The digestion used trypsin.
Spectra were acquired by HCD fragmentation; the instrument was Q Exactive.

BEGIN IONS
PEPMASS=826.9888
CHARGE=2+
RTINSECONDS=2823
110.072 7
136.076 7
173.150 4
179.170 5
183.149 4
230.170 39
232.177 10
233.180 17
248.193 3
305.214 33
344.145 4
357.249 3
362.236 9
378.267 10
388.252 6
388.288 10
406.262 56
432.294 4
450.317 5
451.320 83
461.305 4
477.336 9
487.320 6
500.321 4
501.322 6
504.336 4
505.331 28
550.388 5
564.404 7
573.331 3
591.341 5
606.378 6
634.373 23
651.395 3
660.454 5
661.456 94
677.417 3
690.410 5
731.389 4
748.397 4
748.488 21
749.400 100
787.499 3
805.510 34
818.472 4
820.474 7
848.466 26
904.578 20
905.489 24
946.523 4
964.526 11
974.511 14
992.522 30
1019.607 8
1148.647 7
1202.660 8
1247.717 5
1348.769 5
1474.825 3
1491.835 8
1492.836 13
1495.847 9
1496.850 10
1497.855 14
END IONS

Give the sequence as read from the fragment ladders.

At charge 2+, a precursor m/z of 826.9888 gives a neutral mass of 1651.963 Da.

y series, C-terminal residue first, counted from water plus a proton (19.018):
y1 451.320: +432.302 = K(+304.21)
y2 564.404: +113.084 = L/I
y3 661.456: +97.052 = P
y4 748.488: +87.032 = S
y5 805.510: +57.022 = G
y6 904.578: +99.068 = V
y7 1019.607: +115.029 = D
y8 1148.647: +129.040 = E
y9 1247.717: +99.070 = V
What is left from the last y ion to MH+: 405.25 = T with the terminal +304.21

The b-ion series, read from the N-terminus, with a start of 1.007 (one proton):
b1 406.262: +405.255 = T with the terminal +304.21
b2 505.331: +99.069 = V
b3 634.373: +129.042 = E
b4 749.400: +115.027 = D
b5 848.466: +99.066 = V
b6 905.489: +57.023 = G
b7 992.522: +87.033 = S
b9 1202.660: +210.138 = a gap that may be L/I + P (this step gives no order)
Last b -> MH+ - H2O (whole peptide): 432.30 = K(+304.21)

Assigned peptide (+304.21)-TVEDVGSPLK(+304.21), theoretical mass 1651.964 Da. The ladders do not distinguish L from I.

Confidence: 99%
Peak assignments: tag ion at 305.214; int(VED) at 344.145; a1 at 378.267; b1 at 406.262; y1 at 451.320; a2 at 477.336; b2-18 at 487.320; b2 at 505.331; y2 at 564.404; a3 at 606.378; b3 at 634.373; y3 at 661.456; b4-18 at 731.389; y4 at 748.488; b4 at 749.400; y5-18 at 787.499; y5 at 805.510; precursor-17^2 at 818.472; a5 at 820.474; b5 at 848.466; y6 at 904.578; b6 at 905.489; a7 at 964.526; b7-18 at 974.511; b7 at 992.522; y7 at 1019.607; y8 at 1148.647; b9 at 1202.660; y9 at 1247.717